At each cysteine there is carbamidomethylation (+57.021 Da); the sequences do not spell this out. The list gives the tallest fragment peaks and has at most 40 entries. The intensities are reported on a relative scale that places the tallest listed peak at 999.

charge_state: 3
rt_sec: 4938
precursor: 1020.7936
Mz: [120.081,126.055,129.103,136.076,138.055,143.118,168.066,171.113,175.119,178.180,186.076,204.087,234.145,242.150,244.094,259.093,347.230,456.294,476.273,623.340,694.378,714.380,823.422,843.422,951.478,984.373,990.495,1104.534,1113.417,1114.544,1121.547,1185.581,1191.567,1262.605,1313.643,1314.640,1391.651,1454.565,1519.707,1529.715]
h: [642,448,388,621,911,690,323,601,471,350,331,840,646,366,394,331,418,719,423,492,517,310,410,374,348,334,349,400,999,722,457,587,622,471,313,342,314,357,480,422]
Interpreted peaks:
175.119,y1+
456.294,y4+
714.380,y6+
843.422,y7+
990.495,y8+
1104.534,y9+
1191.567,y10+
1262.605,y11+
1391.651,y12+
1519.707,y14+
984.373,b9+
1113.417,b10+
242.150,int. ALG
120.081,imm. F
Top hit: DHGEVGMEEEPFALGAEASNFQ(deam)Q(deam)EPIAR (0.90)
Share of listed intensity explained: 35%; Backbone bonds with an ion: 12 of 27; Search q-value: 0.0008; Source protein: Synaptopodin (Synpo, Q8CC35); Location: 641-668; Neutral mass: 3059.359 Da

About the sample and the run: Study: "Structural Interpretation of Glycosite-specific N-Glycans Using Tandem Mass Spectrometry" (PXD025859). Sample conditions: organism: Mus musculus; material: brain; treatment: sialidase. Protease for the digest: trypsin. Mass spectrometer: Orbitrap Fusion Lumos. Fragmentation method: HCD.